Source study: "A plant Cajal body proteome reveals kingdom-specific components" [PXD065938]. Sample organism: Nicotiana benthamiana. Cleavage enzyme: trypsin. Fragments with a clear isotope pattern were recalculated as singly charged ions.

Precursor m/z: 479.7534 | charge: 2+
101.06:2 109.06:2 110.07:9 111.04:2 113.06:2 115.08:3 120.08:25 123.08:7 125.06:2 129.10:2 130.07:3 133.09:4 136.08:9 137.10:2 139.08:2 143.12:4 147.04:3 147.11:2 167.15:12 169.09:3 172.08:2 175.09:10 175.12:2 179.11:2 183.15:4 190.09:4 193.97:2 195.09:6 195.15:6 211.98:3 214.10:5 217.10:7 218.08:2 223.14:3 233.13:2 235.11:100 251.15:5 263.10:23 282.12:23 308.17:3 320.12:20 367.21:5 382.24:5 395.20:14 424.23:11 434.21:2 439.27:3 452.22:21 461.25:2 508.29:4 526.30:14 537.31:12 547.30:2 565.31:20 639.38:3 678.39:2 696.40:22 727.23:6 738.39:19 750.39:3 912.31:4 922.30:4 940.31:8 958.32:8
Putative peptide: DFGLSGHIL (prob. 99%)
Calculated monoisotopic mass: 957.4920 Da
Error: +0.3 ppm
Bond coverage: 5 of 8
Neutral mass: 957.492 Da
Specificity: one end was not made by the enzyme
Order not shown by the fragments: D1-F2, H7-L9
Peak identities: immonium H = 110.07; immonium F = 120.08; internal-GH = 195.09; a2 = 235.11; internal-HI = 251.15; b2 = 263.10; internal-SGH = 282.12; internal-GHI = 308.17; b3 = 320.12; y3 = 382.24; internal-LSGH = 395.20; y4 = 439.27; y5-H2O = 508.29; y5 = 526.30; y6 = 639.38; y7-H2O = 678.39; y7 = 696.40